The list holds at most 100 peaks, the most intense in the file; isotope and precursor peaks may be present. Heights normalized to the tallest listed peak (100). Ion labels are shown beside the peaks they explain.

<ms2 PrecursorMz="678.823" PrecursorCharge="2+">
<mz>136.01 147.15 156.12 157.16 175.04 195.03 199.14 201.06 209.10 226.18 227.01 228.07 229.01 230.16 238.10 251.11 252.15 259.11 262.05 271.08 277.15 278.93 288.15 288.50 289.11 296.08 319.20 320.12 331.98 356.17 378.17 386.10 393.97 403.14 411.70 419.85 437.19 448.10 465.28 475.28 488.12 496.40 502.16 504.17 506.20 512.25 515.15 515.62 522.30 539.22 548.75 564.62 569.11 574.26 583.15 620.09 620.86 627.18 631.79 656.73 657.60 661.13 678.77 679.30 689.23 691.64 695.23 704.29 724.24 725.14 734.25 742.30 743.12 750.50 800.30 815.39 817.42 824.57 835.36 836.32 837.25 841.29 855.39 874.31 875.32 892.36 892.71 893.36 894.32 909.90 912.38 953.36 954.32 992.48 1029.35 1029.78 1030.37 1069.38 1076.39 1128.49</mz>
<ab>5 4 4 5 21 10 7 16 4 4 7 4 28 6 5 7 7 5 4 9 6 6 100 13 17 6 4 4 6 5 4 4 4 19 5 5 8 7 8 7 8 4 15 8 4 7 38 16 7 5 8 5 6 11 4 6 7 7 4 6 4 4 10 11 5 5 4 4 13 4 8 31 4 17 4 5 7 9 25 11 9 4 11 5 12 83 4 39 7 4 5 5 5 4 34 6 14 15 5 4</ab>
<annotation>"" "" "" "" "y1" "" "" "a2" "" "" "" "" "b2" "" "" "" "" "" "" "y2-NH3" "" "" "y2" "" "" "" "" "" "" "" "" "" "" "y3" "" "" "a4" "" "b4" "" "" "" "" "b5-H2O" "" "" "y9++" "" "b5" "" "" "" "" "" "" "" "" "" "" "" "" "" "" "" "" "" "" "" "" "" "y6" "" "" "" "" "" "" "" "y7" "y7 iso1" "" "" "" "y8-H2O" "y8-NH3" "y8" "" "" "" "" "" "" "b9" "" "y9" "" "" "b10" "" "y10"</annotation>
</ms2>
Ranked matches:
1. DLVHGTSEDDIR (very high)
PTMs: none
Elemental formula: C55H89N17O23
Calculated monoisotopic mass: 1355.6317 Da
Intensity explained: 45%
Cleavages seen: 8 of 11

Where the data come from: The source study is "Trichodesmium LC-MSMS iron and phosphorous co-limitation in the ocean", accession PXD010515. Sample: Trichodesmium erythraeum IMS101. Sample details: strain: IMS101. The enzyme used for digestion was trypsin. Data were collected on Orbitrap Fusion. The fragment scans are low resolution (about ±0.5 m/z).